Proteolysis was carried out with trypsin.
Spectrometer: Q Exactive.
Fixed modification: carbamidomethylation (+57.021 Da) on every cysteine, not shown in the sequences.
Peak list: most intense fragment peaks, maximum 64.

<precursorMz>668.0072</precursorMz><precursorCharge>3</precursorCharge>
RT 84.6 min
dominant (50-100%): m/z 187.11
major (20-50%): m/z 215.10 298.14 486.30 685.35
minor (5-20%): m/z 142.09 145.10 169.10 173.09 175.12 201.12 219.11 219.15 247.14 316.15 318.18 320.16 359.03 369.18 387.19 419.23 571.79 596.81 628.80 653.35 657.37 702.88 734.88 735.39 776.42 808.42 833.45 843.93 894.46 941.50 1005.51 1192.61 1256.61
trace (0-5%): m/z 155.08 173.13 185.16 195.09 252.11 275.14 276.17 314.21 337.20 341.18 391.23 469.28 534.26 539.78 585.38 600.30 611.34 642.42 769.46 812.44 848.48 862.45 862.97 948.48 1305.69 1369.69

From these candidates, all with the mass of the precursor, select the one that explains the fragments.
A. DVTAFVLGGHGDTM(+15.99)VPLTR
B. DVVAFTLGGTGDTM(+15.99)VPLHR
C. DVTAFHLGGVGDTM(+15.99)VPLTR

Answer: A
Ion matches (b and y): 21 for A, 9 for B and 15 for C.

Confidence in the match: firm
Matched peaks:
* 187.11 = a2
* 215.10 = b2
* 486.30 = y4
* 298.14 = b3-H2O
* 685.35 = y13²⁺
* 369.18 = b4-H2O
* 808.42 = y15²⁺
* 320.16 = TAF internal
* 628.80 = y12²⁺
* 1005.51 = y9
* 735.39 = y14²⁺ isotope
* 316.15 = b3
* 734.88 = y14²⁺
* 201.12 = VT internal
* 1256.61 = y12
* 145.10 = TA-CO internal
* 894.46 = y17²⁺
* 175.12 = y1
* 941.50 = y9-CH4SO
* 571.79 = y10²⁺
* 653.35 = y13-CH4SO²⁺
* 173.09 = TA internal
* 219.15 = FV-CO internal
* 387.19 = b4
* 1192.61 = y12-CH4SO
* 596.81 = y12-CH4SO²⁺
* 833.45 = y7
* 776.42 = y15-CH4SO²⁺
* 843.93 = y16²⁺
* 419.23 = VTAF internal
* 247.14 = FV internal
* 318.18 = AFV internal
* 219.11 = AF internal
* 702.88 = y14-CH4SO²⁺
* 769.46 = y7-CH4SO
* 585.38 = y5
* 252.11 = GGH internal
* 1369.69 = y13
* 534.26 = b5
* 173.13 = VT-CO internal
* 600.30 = y11²⁺
* 948.48 = y8
* 469.28 = y4-NH3
* 276.17 = y2
* 195.09 = GH internal
* 1305.69 = y13-CH4SO
* 155.08 = TA-H2O internal
* 539.78 = y10-CH4SO²⁺